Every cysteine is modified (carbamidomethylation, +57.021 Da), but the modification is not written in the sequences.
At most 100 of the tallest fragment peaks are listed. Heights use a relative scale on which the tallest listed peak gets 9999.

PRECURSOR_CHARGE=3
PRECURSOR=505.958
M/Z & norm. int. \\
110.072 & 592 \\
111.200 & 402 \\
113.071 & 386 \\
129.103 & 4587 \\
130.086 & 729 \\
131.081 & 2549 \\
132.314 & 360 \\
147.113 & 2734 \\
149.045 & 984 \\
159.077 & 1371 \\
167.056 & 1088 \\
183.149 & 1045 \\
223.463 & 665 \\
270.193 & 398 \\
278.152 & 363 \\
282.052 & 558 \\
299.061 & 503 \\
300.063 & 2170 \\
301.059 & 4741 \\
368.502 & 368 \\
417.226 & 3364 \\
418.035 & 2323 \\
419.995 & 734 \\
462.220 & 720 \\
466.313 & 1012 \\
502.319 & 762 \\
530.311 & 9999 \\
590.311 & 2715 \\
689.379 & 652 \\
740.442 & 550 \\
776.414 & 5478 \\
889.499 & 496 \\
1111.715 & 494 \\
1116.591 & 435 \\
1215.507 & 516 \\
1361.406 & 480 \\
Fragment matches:
- y1 +K, 147.113
- y4 +EGE, 462.220
- y5 +K, 590.311
- y6 +V, 689.379
- y7 +S, 776.414
- y8 +I, 889.499
- b2 +RI, 270.193
- b3 +M[Oxidation], 417.226
- b4 +L, 530.311
- b6 +PI, 740.442
- y1-H2O, 129.103
- y1-NH3, 130.086
- b4-CH4SO, 466.313
- a4, 502.319
Best match: RIM[Oxidation]LPISVKEGEK, 99%
Mods: oxidation on M3
Calculated monoisotopic mass: 1514.8490 Da
Explained intensity: 60%
Bonds covered: 9 of 12
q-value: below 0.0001
From protein: Heat-shock protein Hsp21 (hsp21, A0A060HNM8)
Residues: 89-101
Observed mass: 1514.852 Da

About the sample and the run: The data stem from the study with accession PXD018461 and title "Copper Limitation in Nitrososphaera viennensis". Source species: Nitrososphaera viennensis EN76. Sample details: strain: EN76; material: cells; treatment: copper limitation (TETA chelator); time: 13 days; extract: TRIzol protein extract. Proteolysis: trypsin. The measurements were made on Q Exactive Plus. Note that fragments of known charge are reported as if singly charged.